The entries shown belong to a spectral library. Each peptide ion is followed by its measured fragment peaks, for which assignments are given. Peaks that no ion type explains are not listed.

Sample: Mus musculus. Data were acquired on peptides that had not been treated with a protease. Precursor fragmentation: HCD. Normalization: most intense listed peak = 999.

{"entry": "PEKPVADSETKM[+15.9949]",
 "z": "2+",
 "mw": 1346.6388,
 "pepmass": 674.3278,
 "m_z": [102.0555, 166.0534, 199.1078, 227.1027, 230.1501, 294.1482, 355.1977, 383.1930, 395.1957, 497.2339, 561.2791, 591.8044, 611.2705, 642.3279, 665.3213, 726.2970, 737.3824, 797.3340, 929.4584, 953.4550, 993.4559, 1054.5060],
 "i": [100, 225, 353, 786, 183, 165, 393, 71, 126, 65, 460, 117, 84, 260, 128, 81, 96, 118, 278, 93, 999, 99],
 "ion": ["immonium E", "y1", "a2", "b2", "y2-64", "y2", "b3", "internal-PVAD", "y3", "y9(2+)", "y10(2+)", "b11(2+)", "y5", "p-64(2+)", "p-18(2+)", "y6", "b7", "y7", "y9-64", "b9", "y9", "b10"]}
Confidence: confident, 99%